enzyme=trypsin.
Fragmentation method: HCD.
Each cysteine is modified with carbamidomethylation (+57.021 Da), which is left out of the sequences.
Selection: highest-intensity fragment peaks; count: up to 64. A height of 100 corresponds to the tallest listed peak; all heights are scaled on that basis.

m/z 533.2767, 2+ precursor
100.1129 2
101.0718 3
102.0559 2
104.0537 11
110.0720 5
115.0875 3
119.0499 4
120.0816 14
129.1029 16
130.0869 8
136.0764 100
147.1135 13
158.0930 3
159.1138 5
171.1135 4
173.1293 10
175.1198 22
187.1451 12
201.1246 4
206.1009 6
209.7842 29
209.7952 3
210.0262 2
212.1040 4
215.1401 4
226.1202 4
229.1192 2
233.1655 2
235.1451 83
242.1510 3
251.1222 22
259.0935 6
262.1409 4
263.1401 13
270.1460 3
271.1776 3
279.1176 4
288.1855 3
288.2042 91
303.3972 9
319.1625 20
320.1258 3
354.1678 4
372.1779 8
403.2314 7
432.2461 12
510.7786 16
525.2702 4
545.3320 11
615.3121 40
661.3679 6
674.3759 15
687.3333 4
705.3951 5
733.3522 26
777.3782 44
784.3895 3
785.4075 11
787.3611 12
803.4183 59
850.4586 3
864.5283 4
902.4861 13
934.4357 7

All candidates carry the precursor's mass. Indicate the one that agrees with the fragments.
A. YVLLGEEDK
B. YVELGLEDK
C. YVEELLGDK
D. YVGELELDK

Option C. A count of matched b and y ions gives 5 for A, 6 for B, 9 for C and 5 for D.

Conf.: high, 90%
Assignments: 102.0559 -> imm E, 129.1029 -> y1-H2O, 130.0869 -> y1-NH3, 136.0764 -> imm Y, 147.1135 -> y1, 171.1135 -> internal-LG, 201.1246 -> internal-VE-CO, 229.1192 -> internal-VE, 235.1451 -> a2, 259.0935 -> internal-EE, 262.1409 -> y2, 263.1401 -> b2, 319.1625 -> y3, 354.1678 -> internal-EEL-H2O, 372.1779 -> internal-EEL, 432.2461 -> y4, 545.3320 -> y5, 674.3759 -> y6, 785.4075 -> y7-H2O, 803.4183 -> y7, 902.4861 -> y8
Likely interfering peptide: MFGDPDLDR (2+), giving 175.1198 -> y1, 279.1176 -> b2, 403.2314 -> y3, 615.3121 -> y5, 787.3611 -> y7, 934.4357 -> y8